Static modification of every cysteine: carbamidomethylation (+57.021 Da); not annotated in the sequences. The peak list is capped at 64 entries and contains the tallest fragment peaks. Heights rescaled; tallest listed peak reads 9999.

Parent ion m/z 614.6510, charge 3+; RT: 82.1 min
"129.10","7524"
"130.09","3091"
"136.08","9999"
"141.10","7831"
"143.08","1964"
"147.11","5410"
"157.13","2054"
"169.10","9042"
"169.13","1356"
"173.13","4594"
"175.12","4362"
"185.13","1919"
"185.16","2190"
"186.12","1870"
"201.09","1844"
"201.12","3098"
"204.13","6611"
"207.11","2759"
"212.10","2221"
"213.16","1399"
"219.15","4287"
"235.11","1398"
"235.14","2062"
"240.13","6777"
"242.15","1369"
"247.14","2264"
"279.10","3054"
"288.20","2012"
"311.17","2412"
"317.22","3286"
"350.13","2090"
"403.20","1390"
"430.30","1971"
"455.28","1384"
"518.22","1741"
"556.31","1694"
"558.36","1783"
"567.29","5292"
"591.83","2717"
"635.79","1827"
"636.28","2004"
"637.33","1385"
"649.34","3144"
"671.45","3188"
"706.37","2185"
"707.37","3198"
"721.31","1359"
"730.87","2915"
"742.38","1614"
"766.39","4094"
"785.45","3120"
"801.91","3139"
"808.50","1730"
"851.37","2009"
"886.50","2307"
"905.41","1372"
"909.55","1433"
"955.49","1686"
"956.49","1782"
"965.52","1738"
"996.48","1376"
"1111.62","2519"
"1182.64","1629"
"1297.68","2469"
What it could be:
#1 AAPAAYDASDTHLQILGK (0.99)
Modified residues: none; Monoisotopic mass: 1840.9319 Da; Error: -0.4 ppm; Explained intensity: 65%; Bond coverage: 15 of 17; From protein: Guanidinoacetate N-methyltransferase (Gamt, O35969); Taxon: Mus musculus
What each peak is:
147.11	y_1
204.13	y_2
317.22	y_3
430.30	y_4
558.36	y_5
671.45	y_6
808.50	y_7
909.55	y_8
455.28	y_8^2
1111.62	y_10
556.31	y_10^2
1182.64	y_11
591.83	y_11^2
1297.68	y_12
649.34	y_12^2
730.87	y_13^2
766.39	y_14^2
801.91	y_15^2
567.29	y_16^3
143.08	b_2
240.13	b_3
311.17	b_4
129.10	y_1-H2O
130.09	y_1-NH3
186.12	y_2-H2O
141.10	int. AP-CO
169.10	int. AP
207.11	int. AY-CO
235.11	int. AY
242.15	int. LQ
279.10	int. YD
350.13	int. AYD
403.20	int. PAAY
518.22	int. PAAYD
136.08	immonium Y

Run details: The origin of the sample is Mus musculus. Experimental condition: material: whole brain; genotype: wild type (Grb2 fl/fl control). enzyme=trypsin. The instrument in this experiment was Q Exactive Plus; ions were fragmented by HCD.